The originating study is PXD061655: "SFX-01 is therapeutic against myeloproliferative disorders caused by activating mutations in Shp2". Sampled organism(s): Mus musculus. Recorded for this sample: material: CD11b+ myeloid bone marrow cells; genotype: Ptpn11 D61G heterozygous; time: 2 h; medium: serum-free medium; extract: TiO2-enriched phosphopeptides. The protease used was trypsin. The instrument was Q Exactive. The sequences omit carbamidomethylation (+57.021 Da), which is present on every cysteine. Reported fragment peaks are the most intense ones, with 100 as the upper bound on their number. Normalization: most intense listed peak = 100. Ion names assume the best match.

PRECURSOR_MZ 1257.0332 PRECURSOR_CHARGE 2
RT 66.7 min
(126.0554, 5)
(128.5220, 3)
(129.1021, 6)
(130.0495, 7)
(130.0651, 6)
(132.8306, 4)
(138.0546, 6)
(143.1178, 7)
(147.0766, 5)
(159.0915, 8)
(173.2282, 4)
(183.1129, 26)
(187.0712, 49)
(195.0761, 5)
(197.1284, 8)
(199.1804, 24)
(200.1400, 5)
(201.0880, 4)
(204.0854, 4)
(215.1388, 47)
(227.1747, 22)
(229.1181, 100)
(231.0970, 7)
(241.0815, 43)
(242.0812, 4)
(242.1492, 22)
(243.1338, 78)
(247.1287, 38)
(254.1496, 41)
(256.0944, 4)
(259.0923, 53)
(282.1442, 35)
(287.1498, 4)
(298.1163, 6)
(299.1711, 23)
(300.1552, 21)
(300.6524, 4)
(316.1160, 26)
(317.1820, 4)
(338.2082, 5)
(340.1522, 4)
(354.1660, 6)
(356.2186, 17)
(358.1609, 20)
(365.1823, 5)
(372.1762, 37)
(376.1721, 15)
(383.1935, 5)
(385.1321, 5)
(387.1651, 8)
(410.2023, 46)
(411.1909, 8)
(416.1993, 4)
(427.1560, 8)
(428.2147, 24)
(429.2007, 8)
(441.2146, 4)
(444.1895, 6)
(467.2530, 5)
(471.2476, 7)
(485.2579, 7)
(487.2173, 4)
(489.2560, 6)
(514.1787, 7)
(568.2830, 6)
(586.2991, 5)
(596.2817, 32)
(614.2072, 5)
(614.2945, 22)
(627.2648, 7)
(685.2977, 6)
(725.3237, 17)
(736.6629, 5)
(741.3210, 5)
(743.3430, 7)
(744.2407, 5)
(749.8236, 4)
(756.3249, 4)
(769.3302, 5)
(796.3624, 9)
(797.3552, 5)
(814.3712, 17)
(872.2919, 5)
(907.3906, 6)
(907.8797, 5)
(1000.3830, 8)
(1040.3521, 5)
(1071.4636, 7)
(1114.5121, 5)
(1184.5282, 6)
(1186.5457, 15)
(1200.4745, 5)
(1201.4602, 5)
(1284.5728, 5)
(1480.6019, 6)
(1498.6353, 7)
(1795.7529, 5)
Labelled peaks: y2 = 247.1287; y3 = 376.1721; y4 = 489.2560; b2 = 187.0712; b3 = 300.1552; b4 = 428.2147; b5 = 614.2945; b6 = 743.3430; b7 = 814.3712; b10 = 1186.5457; y2-H2O = 229.1181; y3-H2O = 358.1609; y4-H2O = 471.2476; b3-H2O = 282.1442; b4-H2O = 410.2023; b4-NH3 = 411.1909; b5-H2O = 596.2817; b6-H2O = 725.3237; b7-H2O = 796.3624; b7-NH3 = 797.3552; b12-H3PO4²⁺ = 685.2977; b13-H3PO4 = 1498.6353; b13-H3PO4²⁺ = 749.8236; b16-H3PO4²⁺ = 907.3906; a5 = 586.2991; internal IL-CO = 199.1804; internal AK = 200.1400; internal EA = 201.0880; internal EI-CO = 215.1388; internal IL = 227.1747; internal EE-CO = 231.0970; internal EE-H2O = 241.0815; internal IQ = 242.1492; internal EI = 243.1338; internal EE = 259.0923; internal GIQ = 299.1711; internal EGE = 316.1160; internal EIL-H2O = 338.2082; internal EEI-H2O = 354.1660; internal EIL = 356.2186; internal EEI = 372.1762; internal WEA = 387.1651; internal GEEI = 429.2007; internal QWE = 444.1895; internal EEIL = 485.2579; internal KEDN = 487.2173; immonium W = 159.0915
Plausible peptides:
- EGIQWEAKEDNS(+79.97)EGEEILEEV (0.99)
Modifications: phosphorylation on S12; Mass error: -0.5 ppm; Explained intensity: 76%; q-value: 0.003; Protein match: Chromodomain-helicase-DNA-binding protein 4 (Chd4, Q6PDQ2); Protein positions: 410-430; Termini: one end was not made by the enzyme; Order taken from the database: E1-G2, K8-D10, N11-I17, E20-V21